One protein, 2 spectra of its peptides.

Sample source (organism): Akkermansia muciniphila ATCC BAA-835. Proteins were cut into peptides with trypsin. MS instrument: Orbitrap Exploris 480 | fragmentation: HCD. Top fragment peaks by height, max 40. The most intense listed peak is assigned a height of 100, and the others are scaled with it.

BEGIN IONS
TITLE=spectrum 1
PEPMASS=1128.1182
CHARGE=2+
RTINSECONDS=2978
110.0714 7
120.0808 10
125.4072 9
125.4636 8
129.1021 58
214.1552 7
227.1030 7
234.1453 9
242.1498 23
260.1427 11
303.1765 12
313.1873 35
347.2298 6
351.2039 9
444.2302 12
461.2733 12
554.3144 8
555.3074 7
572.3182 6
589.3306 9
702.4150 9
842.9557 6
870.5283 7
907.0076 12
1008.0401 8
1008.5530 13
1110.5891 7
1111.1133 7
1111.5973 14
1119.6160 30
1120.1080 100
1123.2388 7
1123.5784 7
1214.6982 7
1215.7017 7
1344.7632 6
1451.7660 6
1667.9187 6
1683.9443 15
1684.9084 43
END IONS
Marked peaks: y1-H2O = 129.1021, a2 = 214.1552, y2 = 234.1453, b2 = 242.1498, b3 = 313.1873, y3 = 347.2298, b4 = 444.2302, y4 = 461.2733, b5-H2O = 554.3144, b5 = 572.3182, y5 = 589.3306, y6 = 702.4150
Peptide: QLAMKPGWEGLQTLLQNISK
How sure: almost certain

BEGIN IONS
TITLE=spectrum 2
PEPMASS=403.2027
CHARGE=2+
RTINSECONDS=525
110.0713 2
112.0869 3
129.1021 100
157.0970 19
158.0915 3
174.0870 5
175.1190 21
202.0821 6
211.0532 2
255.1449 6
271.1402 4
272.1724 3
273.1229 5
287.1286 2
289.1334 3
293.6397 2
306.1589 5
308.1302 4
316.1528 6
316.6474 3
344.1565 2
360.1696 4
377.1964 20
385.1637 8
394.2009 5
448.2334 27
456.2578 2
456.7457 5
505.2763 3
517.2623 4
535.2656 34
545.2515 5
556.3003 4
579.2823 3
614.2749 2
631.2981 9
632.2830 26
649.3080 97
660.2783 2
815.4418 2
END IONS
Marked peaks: Imm-R-NH3 = 112.0869, a2 = 129.1021, b2 = 157.0970, y1-NH3 = 158.0915, internal NS-CO = 174.0870, y1 = 175.1190, internal NS = 202.0821, b3 = 271.1402, y2-NH3 = 289.1334, y2 = 306.1589, y6-H2O^2 = 316.1528, y6-NH3^2 = 316.6474, internal NSAA = 344.1565, y3-NH3 = 360.1696, y3 = 377.1964, p-H2O^2 = 394.2009, y4 = 448.2334, y5 = 535.2656, y6-NH3 = 632.2830, y6 = 649.3080
Peptide: GVNSAAMR
How sure: almost certain

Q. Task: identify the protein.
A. Transcription termination factor Rho (rho, B2UR37).

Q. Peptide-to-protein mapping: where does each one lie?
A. GVNSAAMR (210-217), QLAMKPGWEGLQTLLQNISK (442-461).

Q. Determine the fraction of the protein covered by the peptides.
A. covered=28; length=474 residues; coverage=6%